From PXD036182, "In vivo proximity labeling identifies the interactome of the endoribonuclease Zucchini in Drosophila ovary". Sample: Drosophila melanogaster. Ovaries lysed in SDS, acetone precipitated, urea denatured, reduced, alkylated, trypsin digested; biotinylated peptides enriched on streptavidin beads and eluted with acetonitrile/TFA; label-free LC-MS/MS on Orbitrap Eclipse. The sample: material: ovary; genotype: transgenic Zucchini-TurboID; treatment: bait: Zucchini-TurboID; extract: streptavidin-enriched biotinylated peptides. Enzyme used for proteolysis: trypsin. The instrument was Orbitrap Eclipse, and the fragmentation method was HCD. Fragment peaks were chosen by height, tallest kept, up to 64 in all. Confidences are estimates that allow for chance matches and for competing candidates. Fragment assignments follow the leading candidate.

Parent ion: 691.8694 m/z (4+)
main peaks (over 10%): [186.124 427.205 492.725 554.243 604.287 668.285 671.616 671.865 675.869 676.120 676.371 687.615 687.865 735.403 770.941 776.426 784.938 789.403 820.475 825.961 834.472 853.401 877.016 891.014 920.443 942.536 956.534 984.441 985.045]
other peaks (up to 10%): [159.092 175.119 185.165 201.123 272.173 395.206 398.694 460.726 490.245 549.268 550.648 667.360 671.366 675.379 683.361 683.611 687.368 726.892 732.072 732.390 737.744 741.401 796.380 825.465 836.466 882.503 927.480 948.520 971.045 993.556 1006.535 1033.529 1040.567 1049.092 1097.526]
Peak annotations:
y1 +R 175.12
y4 +TMM[Oxidation] 554.24
y5 +N 668.29
y6 +K 796.38
y6++ 398.69
y7 +G 853.40
y7++ 427.21
y8 +M 984.44
y8++ 492.73
y9 +L 1097.53
y9++ 549.27
b13++ 735.40
b14++ +V 784.94
b15++ +V 834.47
b16++ +L 891.01
b17++ +M 956.53
b18++ +G 985.05
b19++ +K 1049.09
b20+++ +N 737.74
y4-CH4SO 490.25
y5-CH4SO 604.29
y7-CH4SO 789.40
y7-CH4SO++ 395.21
y8-CH4SO 920.44
y8-CH4SO++ 460.73
y9-CH4SO 1033.53
b13-NH3++ 726.89
b14-NH3++ 776.43
b15-H2O++ 825.47
b15-NH3++ 825.96
b16-NH3++ 882.50
precursor-CH4SO++++ 675.87
precursor-H2O++++ 687.37
precursor-NH3++++ 687.62
GK internal 186.12
SL internal 201.12
precursor-CH4SO++++ isotope 676.12
precursor-CH4SO++++ 2nd isotope 676.37
precursor-NH3++++ isotope 687.87
What it could be:
* QMQNIRTSLRGLAVVLMGKNTMM[Oxidation]R | 0.50
* QMQNIRTSLRGLAVVLMGKNTM[Oxidation]MR | 0.40
Too few site-determining ions to place the modification firmly.
From protein: Large ribosomal subunit protein uL10 (RpLP0, P19889)
Position in protein: 39-62
Precursor neutral mass: 2763.448 Da